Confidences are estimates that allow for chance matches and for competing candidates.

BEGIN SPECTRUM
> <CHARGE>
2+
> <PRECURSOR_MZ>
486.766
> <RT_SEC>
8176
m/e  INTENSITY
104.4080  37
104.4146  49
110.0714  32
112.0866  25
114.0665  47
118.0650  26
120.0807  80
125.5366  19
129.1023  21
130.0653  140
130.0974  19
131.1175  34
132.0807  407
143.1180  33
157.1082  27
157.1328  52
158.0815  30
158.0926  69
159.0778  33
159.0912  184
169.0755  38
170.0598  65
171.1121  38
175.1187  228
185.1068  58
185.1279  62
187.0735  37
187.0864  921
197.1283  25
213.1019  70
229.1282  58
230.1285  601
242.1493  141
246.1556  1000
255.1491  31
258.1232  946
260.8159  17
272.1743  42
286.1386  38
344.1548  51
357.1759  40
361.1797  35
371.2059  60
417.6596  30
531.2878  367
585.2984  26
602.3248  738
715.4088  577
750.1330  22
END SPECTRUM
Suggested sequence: AWIAGLDAR (confidence 0.99)
Mods: none; Calculated monoisotopic mass: 971.5189 Da; Bond coverage: 6 of 8; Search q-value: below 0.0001; Organism: Bordetella bronchiseptica; Precursor neutral mass: 971.517 Da; Order not shown by the fragments: A1-W2, G5-L6
Matched peaks: 246.1556 -> y2; 258.1232 -> b2; 602.3248 -> y6; 230.1285 -> a2; 715.4088 -> y7; 531.2878 -> y5; 175.1187 -> y1; 159.0912 -> Imm-W; 242.1493 -> internal IAG; 158.0926 -> y1-17; 185.1279 -> internal IA; 371.2059 -> b3; 229.1282 -> y2-17; 157.1328 -> internal IA-28; 344.1548 -> y3-17; 357.1759 -> internal AGLD; 286.1386 -> internal GLD; 171.1121 -> internal GL; 361.1797 -> y3; 143.1180 -> internal GL-28; 157.1082 -> y1-18; 585.2984 -> y6-17; 112.0866 -> Imm-R-17

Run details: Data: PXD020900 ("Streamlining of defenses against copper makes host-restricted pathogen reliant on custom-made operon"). The material is from Bordetella bronchiseptica. The study examines how Bordetella species cope with copper excess. Bacteria grown in Stainer-Scholte medium with or without 2 mM CuSO4 were analysed by shotgun proteomics of soluble and insoluble fractions to find copper-induced proteins. The sample: material: cells; medium: Stainer-Scholte medium. The digestion used trypsin. Measured on Q Exactive.